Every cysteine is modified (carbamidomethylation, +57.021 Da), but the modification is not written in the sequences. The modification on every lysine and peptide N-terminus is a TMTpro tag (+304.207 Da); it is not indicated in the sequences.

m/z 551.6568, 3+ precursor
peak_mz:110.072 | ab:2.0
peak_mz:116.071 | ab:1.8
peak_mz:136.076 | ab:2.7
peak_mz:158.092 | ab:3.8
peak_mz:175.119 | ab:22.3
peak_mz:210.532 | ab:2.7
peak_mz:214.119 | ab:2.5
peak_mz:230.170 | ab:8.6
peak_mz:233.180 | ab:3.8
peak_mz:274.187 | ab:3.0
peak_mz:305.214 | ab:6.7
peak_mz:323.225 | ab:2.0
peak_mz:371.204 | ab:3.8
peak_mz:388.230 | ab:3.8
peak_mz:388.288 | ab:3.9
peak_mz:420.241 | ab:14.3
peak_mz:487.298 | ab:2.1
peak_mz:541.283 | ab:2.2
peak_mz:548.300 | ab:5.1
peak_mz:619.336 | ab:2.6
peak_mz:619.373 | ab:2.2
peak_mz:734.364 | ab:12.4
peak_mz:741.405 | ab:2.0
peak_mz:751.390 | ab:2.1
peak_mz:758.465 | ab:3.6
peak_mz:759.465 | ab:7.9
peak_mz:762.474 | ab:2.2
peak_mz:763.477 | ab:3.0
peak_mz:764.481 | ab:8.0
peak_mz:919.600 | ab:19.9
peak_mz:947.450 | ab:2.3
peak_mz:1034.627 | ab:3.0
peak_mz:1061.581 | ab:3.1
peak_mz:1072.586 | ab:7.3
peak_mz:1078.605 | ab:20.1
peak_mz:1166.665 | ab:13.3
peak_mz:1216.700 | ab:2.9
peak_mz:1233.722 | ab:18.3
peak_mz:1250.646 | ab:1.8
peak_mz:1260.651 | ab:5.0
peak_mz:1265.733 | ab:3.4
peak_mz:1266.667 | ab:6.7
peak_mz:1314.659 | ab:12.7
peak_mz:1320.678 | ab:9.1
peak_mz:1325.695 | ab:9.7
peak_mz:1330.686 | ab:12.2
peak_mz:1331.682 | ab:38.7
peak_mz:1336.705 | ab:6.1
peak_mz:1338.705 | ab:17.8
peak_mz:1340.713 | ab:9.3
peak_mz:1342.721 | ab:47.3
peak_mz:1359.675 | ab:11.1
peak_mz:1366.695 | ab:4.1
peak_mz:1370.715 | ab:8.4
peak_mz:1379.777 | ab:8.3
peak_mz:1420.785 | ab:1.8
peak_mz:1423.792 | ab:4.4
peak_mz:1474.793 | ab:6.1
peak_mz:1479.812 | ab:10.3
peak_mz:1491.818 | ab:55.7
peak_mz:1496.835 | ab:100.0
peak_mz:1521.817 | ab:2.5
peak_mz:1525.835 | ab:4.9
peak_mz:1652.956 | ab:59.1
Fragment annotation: y1 +R = 175.119, y2 +V = 274.187, y3 +N = 388.230, y4 +V = 487.298, y5 +K = 919.600, y6 +D = 1034.627, y8 +QA = 1233.722, b1 +D = 420.241, b2 +Q = 548.300, b3 +A = 619.336, b4 +D = 734.364, b5 +K = 1166.665, b6 +V = 1265.733, b7 +N = 1379.777, y1-NH3 = 158.092, y3-NH3 = 371.204, y8-NH3 = 1216.700, p = 1652.956, internal-ADK = 619.373, tag ion = 305.214
Suggested sequence: DQADKVNVR (prob. 0.99)
Modifications: only the fixed ones; Formula: C58[13C]14H123N17[15N]4O22; From protein: Myosin-9 (MYH9, A0A9F2QYK1); Taxon: Python bivittatus; Neutral mass: 1651.949 Da; Stretches of unproven order: none

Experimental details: Sampled organism(s): Python bivittatus. Enzymatic digestion was performed using trypsin. The mass spectrometer was Q Exactive HF-X. Charge deconvolution was applied to those fragments whose charge was readable.